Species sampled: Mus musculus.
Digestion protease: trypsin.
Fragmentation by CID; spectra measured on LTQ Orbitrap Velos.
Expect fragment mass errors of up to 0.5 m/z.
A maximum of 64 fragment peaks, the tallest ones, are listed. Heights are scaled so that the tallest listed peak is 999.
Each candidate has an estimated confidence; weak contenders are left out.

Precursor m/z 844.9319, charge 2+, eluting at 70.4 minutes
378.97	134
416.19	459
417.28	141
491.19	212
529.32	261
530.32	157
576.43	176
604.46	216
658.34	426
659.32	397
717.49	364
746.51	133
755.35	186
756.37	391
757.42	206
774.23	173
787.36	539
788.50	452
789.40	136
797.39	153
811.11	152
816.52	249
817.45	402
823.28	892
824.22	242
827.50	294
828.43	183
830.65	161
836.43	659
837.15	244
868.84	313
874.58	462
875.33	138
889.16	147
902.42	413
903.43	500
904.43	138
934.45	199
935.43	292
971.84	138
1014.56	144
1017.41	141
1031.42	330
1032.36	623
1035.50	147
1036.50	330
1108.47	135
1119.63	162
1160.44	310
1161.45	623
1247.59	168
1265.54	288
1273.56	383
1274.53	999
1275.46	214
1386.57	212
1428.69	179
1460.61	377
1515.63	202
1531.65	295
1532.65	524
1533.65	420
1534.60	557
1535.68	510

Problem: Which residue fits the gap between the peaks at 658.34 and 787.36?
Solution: Gap 129.02: glutamate (E), residue mass 129.04.

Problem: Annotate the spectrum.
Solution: {"755.35": "y6", "902.42": "y7 +F", "1031.42": "y8 +E", "1160.44": "y9 +E", "1273.56": "y10 +L", "416.19": "b1 +(+229.16)-W", "529.32": "b2 +L", "658.34": "b3 +E", "787.36": "b4 +E", "934.45": "b5 +F", "1035.50": "b6 +T", "1017.41": "b6-18", "1247.59": "b8-17", "417.28": "b1 isotope"}

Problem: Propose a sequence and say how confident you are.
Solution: (+229.16)-WLEEFTTQYSR [0.99]

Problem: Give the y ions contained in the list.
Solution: y6, y7, y8, y9 and y10.

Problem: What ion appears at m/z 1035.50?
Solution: Assignment for m/z 1035.50: b6, i.e. the first 6 residues (WLEEFT), charge 1+.

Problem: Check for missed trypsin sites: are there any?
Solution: None were missed.

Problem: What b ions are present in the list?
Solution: b1, b2, b3, b4, b5 and b6.